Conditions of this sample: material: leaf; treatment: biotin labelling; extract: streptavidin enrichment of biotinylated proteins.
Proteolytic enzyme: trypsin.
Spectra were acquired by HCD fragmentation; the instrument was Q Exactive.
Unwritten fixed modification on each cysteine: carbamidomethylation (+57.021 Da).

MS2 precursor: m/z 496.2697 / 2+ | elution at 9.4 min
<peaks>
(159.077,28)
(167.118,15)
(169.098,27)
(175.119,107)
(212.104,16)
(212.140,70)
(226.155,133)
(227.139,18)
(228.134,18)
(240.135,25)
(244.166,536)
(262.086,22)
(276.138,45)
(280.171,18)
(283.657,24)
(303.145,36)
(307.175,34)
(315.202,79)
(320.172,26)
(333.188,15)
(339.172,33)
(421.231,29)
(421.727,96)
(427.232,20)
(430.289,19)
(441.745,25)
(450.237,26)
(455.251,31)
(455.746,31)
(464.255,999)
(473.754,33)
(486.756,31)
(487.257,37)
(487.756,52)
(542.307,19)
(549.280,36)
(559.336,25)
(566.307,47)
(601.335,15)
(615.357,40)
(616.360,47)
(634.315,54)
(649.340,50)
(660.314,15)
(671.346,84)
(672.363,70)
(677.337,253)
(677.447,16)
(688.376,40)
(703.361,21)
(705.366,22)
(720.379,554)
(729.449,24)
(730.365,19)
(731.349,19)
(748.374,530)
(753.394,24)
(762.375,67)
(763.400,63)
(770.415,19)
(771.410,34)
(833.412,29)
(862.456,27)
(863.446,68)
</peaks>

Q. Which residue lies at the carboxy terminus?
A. Lysine, symbol K.

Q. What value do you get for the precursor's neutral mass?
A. The neutral mass is 990.525 Da, from (m/z − 1.00728) × 2.

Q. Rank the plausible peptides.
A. YRATGQAPK (very strong)

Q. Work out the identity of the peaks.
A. 720.379 [a7]; 244.166 [y2]; 748.374 [b7]; 677.337 [b6]; 226.155 [y2-H2O]; 315.202 [y3]; 672.363 [y7]; 487.756 [parent-NH3++]; 649.340 [a6]; 549.280 [b5]; 303.145 [b2-NH3]; 339.172 [b6++]; 320.172 [b2]; 730.365 [b7-H2O]; 731.349 [b7-NH3]; 227.139 [y2-NH3]; 601.335 [y6]; 660.314 [b6-NH3]

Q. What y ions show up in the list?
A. y2, y3, y6 and y7.

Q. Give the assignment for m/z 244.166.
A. Ion y2 is the peak at m/z 244.166: the last 2 residues (PK), charge 1+.